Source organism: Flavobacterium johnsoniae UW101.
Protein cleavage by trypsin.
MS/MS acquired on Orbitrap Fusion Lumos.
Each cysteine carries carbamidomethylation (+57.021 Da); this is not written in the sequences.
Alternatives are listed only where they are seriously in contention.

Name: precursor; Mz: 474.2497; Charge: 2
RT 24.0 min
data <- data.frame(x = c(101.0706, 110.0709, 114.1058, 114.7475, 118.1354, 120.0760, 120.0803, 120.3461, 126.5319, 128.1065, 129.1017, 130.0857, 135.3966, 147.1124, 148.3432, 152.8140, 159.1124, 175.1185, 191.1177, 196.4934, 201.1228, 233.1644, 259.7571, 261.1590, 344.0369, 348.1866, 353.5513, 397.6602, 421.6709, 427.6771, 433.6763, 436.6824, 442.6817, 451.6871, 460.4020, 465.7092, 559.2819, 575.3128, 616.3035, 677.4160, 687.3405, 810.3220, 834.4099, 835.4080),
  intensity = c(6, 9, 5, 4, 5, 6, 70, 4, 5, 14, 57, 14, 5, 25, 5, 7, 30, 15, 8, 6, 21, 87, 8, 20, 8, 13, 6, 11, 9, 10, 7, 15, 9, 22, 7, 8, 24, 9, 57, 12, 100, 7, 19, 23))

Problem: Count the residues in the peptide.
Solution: Number of residues: 10.

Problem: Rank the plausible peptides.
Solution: IFAGPNGSGK
Reliability: 0.99
Other candidates: none in contention

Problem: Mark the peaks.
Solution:
y8	687.3405
a2	233.1644
immonium F	120.0803
y7	616.3035
y1-18	129.1017
y1	147.1124
y6	559.2819
b2	261.1590
y9	834.4099
y1-17	130.0857
y4	348.1866

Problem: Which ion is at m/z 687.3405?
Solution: m/z 687.3405 is identified as y8, representing the last 8 residues (AGPNGSGK), charge 1+.

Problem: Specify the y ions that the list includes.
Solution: y1, y4, y6, y7, y8 and y9.